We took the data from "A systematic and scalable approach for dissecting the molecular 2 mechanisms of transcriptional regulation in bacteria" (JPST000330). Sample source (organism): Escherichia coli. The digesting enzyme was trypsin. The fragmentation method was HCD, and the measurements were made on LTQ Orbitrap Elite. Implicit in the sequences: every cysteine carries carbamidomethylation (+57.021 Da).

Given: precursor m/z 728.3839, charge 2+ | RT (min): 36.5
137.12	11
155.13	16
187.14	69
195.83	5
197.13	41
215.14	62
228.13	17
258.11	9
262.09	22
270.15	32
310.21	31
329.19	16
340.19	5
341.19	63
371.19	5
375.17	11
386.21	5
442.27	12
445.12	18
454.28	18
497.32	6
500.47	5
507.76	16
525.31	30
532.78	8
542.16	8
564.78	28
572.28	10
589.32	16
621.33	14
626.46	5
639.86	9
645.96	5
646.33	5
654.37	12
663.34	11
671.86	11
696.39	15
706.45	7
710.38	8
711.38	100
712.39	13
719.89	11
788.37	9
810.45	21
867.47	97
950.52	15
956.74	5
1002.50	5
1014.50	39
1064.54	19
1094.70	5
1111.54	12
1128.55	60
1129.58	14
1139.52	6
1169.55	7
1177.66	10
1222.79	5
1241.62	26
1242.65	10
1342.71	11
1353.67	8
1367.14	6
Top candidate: ITLNM(ox)GVGEAIADK(+8)
Match probability: 99%
Modified residues: oxidation on M5 and a heavy SILAC label on K14
Monoisotopic mass: 1454.7530 Da
Precursor mass error: +0.1 ppm
Share of listed intensity explained: 83%
Bond coverage: 13 of 13
Source protein: Large ribosomal subunit protein uL5 (rplE, P62401)
Location: 34-47
Measured neutral mass: 1454.753 Da
Fragment annotation:
137.12	11 (y1-H2O)
155.13	16 (y1)
187.14	69 (a2)
195.83	5 (unassigned)
197.13	41 (b2-H2O)
215.14	62 (b2)
228.13	17 (int LN)
258.11	9 (int GEA)
262.09	22 (int NM(ox))
270.15	32 (y2)
310.21	31 (b3-H2O)
329.19	16 (int TLN)
340.19	5 (unassigned)
341.19	63 (y3)
371.19	5 (int GEAI)
375.17	11 (int LNM(ox))
386.21	5 (unassigned)
442.27	12 (b4)
445.12	18 (unassigned)
454.28	18 (y4)
497.32	6 (unassigned)
500.47	5 (unassigned)
507.76	16 (y10^2)
525.31	30 (y5)
532.78	8 (y11-CH4SO^2)
542.16	8 (unassigned)
564.78	28 (y11^2)
572.28	10 (b5-NH3)
589.32	16 (y12-CH4SO^2)
621.33	14 (y12^2)
626.46	5 (unassigned)
639.86	9 (unassigned)
645.96	5 (unassigned)
646.33	5 (b6)
654.37	12 (y6)
663.34	11 (y13-NH3^2)
671.86	11 (y13^2)
696.39	15 (parent-CH4SO^2)
706.45	7 (unassigned)
710.38	8 (unassigned)
711.38	100 (y7)
712.39	13 (y7 iso1)
719.89	11 (unassigned)
788.37	9 (unassigned)
810.45	21 (y8)
867.47	97 (y9)
950.52	15 (unassigned)
956.74	5 (unassigned)
1002.50	5 (b10)
1014.50	39 (y10)
1064.54	19 (y11-CH4SO)
1094.70	5 (unassigned)
1111.54	12 (y11-NH3)
1128.55	60 (y11)
1129.58	14 (unassigned)
1139.52	6 (unassigned)
1169.55	7 (unassigned)
1177.66	10 (unassigned)
1222.79	5 (unassigned)
1241.62	26 (y12)
1242.65	10 (unassigned)
1342.71	11 (unassigned)
1353.67	8 (unassigned)
1367.14	6 (unassigned)